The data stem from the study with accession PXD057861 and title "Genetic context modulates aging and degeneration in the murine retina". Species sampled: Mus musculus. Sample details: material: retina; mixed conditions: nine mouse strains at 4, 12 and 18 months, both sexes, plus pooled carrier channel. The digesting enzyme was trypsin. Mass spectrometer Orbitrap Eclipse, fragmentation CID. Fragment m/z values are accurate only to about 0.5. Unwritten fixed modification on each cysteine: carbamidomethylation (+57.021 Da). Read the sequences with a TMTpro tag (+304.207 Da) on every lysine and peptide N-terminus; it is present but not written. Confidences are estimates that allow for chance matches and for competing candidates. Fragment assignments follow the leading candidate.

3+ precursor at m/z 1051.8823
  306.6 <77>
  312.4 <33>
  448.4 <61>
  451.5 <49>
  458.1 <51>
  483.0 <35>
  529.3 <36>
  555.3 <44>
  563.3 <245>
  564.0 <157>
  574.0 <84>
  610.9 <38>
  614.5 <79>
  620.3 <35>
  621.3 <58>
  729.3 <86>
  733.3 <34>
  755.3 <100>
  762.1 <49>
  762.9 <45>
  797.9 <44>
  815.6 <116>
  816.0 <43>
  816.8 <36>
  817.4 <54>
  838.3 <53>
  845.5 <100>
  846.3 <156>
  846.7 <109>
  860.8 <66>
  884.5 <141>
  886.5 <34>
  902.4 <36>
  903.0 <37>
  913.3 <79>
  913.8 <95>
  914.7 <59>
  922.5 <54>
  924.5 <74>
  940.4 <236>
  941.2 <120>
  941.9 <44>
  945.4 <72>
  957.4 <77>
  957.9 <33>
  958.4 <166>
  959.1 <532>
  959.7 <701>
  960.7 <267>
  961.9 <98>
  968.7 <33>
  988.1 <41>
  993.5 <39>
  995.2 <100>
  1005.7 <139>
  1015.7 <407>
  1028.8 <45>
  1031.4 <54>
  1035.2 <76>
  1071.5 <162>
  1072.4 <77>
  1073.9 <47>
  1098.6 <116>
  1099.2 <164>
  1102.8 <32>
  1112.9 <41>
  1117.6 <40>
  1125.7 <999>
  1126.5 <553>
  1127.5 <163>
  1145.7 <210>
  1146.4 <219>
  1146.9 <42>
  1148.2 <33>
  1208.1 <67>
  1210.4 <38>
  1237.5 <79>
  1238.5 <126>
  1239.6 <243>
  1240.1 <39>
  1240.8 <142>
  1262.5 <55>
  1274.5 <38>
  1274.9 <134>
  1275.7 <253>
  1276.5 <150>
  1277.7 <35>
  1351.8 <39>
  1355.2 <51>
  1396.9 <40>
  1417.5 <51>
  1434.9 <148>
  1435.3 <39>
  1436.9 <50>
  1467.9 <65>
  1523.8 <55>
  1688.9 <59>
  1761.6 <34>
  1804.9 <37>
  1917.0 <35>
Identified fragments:
m/z 451.5: y1
m/z 614.5: y2
m/z 729.3: y3
m/z 913.8: y5
m/z 1028.8: y6
m/z 1125.7: y7
m/z 563.3: y7²⁺
m/z 1238.5: y8
m/z 1351.8: y9
m/z 1523.8: y11
m/z 940.4: y14²⁺
m/z 733.3: b4
m/z 846.3: b5
m/z 959.7: b6
m/z 1145.7: b7
m/z 1274.9: b8
m/z 1434.9: b9
m/z 816.0: b11²⁺
m/z 958.4: b14²⁺
m/z 529.3: b2-H2O
m/z 914.7: y5 M+1
m/z 960.7: b6 M+1
m/z 1126.5: y7 M+1
Possible identities:
#1 IEDALLWECPVGDILPDPSDYK 0.99
Chemical formula: C131[13C]14H223N27[15N]4O44S; Calculated monoisotopic mass: 3152.6237 Da; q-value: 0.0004; Neutral mass: 3152.625 Da; Order not shown by the fragments: I1-A4, P10-V11, G12-D13, P18-S19